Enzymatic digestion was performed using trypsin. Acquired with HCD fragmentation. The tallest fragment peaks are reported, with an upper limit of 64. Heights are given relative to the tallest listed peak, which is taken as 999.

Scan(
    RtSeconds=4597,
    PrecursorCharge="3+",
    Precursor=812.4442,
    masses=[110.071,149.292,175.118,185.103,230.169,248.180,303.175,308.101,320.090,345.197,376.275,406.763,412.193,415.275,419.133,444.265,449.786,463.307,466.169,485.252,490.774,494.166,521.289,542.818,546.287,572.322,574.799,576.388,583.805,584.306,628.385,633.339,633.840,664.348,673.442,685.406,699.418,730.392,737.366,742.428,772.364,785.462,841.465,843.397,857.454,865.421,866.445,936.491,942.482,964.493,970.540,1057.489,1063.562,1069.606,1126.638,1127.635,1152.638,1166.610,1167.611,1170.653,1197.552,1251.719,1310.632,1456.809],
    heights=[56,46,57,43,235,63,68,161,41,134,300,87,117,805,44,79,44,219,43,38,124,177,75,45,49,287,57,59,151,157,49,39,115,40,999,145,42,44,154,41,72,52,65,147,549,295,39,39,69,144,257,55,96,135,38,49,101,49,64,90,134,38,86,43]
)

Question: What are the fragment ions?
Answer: {"y1+": 376.275, "y2+": 463.307, "y3+": 576.388, "y4+": 673.442, "y5++": 415.275, "y6++": 490.774, "y8+": 1166.610, "y8++": 583.805, "y9++": 633.339, "b1+": 345.197, "b2+": 444.265, "b3+": 572.322, "b4+": 685.406, "b5+": 742.428, "b6+": 857.454, "b7+": 970.540, "b8+": 1069.606, "b9+": 1170.653, "y5-NH3++": 406.763, "y7-H2O++": 546.287, "y8-H2O++": 574.799, "b9-H2O+": 1152.638, "b10-H2O+": 1251.719, "internal C[Trioxidation]R": 308.101, "internal GEC[Trioxidation]R": 494.166, "intact tag": 230.169, "y8++ M+1": 584.306, "y8+ M+1": 1167.611}

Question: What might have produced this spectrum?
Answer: [TMT6plex]-DVQIGDIVTVGEC[Trioxidation]RPLSK[TMT6plex] (85%)

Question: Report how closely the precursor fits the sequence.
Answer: By calculation the m/z is 812.4454, which means an error of -1.5 ppm.

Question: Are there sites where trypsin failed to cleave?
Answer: None present.